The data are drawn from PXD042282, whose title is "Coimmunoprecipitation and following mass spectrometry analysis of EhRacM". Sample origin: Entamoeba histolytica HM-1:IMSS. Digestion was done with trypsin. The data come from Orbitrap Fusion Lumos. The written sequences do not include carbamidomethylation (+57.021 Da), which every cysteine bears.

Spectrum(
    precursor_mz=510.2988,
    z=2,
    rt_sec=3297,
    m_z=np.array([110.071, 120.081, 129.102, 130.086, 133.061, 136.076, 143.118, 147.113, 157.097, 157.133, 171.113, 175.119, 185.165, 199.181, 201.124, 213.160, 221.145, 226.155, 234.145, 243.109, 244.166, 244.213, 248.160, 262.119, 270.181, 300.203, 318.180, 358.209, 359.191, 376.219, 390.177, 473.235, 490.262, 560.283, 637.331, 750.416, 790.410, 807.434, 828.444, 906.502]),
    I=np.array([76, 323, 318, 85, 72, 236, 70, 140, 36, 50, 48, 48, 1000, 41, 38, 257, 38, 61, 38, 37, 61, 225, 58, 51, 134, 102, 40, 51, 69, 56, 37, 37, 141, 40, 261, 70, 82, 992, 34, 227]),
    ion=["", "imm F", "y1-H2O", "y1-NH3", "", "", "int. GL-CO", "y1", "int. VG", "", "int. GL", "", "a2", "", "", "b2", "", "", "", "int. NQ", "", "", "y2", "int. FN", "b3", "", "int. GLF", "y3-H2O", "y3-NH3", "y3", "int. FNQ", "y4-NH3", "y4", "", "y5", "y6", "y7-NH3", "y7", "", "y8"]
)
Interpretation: IVGLFNQTK (confidence 0.99)
Modified residues: none
Calculated monoisotopic mass: 1018.5811 Da
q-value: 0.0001
Residues whose order the peaks leave open: none